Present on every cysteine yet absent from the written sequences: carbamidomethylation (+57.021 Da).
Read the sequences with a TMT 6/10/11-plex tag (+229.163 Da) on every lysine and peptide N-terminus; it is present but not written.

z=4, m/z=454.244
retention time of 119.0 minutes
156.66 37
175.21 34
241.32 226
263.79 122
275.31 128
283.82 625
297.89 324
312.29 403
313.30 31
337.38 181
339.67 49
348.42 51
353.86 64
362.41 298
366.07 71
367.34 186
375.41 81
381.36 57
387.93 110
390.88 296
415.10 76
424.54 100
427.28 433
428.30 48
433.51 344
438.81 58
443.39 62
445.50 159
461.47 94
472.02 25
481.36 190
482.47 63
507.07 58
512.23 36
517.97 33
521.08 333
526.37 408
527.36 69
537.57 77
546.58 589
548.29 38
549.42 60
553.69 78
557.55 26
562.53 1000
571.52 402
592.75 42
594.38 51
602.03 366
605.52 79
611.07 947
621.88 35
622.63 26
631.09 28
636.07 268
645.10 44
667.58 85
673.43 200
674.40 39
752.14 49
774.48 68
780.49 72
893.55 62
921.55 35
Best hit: HNIEGIFTFVDHR (prob. 99%)
Modified residues: only the fixed ones
Elemental formula: C80[13C]4H125N22[15N]O22
Calculated monoisotopic mass: 1812.9474 Da
Intensity explained: 74%
Bond coverage: 12 of 12
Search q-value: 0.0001
From protein: Aryl hydrocarbon receptor nuclear translocator (ARNT, P27540)
Organism: Homo sapiens
Precursor neutral mass: 1812.947 Da
Residues the ladder does not order: none
Peak labels: y2++ at 156.66, y1 at 175.21, b2++ at 241.32, y4++ at 263.79, b3++ at 297.89, y2 at 312.29, y5++ at 337.38, b4++ at 362.41, b1 at 367.34, y6++ at 387.93, b5++ at 390.88, y3 at 427.28, y3 isotope at 428.30, y11+++ at 445.50, y7++ at 461.47, b2 at 481.36, b2 isotope at 482.47, y8++ at 517.97, b7++ at 521.08, y4 at 526.37, y4 isotope at 527.36, y9++ at 546.58, b8-H2O++ at 562.53, b8++ at 571.52, b3 at 594.38, y10++ at 611.07, b9-H2O++ at 636.07, b9++ at 645.10, y11++ at 667.58, y5 at 673.43, y5 isotope at 674.40, b11++ at 752.14, y6 at 774.48, b5 at 780.49, b6 at 893.55, y7 at 921.55

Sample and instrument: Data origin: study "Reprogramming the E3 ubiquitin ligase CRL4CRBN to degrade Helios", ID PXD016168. The biological source of the sample is Homo sapiens. Sample conditions: run type: fraction series; strain: Jurkat; material: cells; health: T-cell acute lymphoblastic leukemia cell line; time: 4 hours; tmt channels: vehicle (DMSO) x3, ALV1 1 µM, ALV2 1 µM; fraction: 21. Proteolytic enzyme: trypsin. Mass spectrometer Orbitrap Fusion Lumos, fragmentation CID. MS2 resolution: low (0.5 m/z tolerance).